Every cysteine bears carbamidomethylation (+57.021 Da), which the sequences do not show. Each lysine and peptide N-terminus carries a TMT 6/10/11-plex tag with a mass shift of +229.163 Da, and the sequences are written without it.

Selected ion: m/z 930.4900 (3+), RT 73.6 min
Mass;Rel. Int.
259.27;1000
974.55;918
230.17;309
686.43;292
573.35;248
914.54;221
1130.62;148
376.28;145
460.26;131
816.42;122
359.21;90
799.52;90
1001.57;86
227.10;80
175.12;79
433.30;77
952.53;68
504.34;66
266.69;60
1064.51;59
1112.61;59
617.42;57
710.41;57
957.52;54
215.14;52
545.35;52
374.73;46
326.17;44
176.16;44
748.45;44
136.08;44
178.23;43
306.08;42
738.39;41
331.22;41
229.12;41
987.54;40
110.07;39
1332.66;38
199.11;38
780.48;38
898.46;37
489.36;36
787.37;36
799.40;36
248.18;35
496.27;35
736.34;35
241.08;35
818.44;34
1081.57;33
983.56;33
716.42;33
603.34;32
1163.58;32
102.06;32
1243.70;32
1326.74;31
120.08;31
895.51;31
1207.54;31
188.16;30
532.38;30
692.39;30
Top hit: ETLILDSEITIENDPESEKR (strong)
Calculated monoisotopic mass: 2788.4748 Da; Error: -9.5 ppm; Cleavages seen: 14 of 19; Protein match: Para-nitrobenzyl esterase (pnbA, P37967); Residues: 461-480
Matched peaks:
y6: 974.55
intact tag: 230.17
b4: 686.43
b3: 573.35
b6: 914.54
b8: 1130.62
b2: 460.26
b1: 359.21
b5: 799.52
b7: 1001.57
int(PE): 227.10
y1: 175.12
y2^2: 266.69
b8-18: 1112.61
y6-17: 957.52
int(TL): 215.14
a3: 545.35
y4^2: 374.73
y4: 748.45
int(LD): 229.12
y9: 1332.66
int(PE-28): 199.11
b7-18: 983.56
Imm-E: 102.06
b9: 1243.70
b10-18: 1326.74
y2: 532.38

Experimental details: This sample is of Bacillus subtilis PY79 origin. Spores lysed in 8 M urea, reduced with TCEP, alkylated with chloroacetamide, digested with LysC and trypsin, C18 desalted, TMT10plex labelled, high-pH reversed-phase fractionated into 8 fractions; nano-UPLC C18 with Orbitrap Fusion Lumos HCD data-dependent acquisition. Sample conditions: strain: PY79; material: mature spores; extract: high pH reversed-phase peptide fraction; fraction: 1. The peptides result from digestion with trypsin.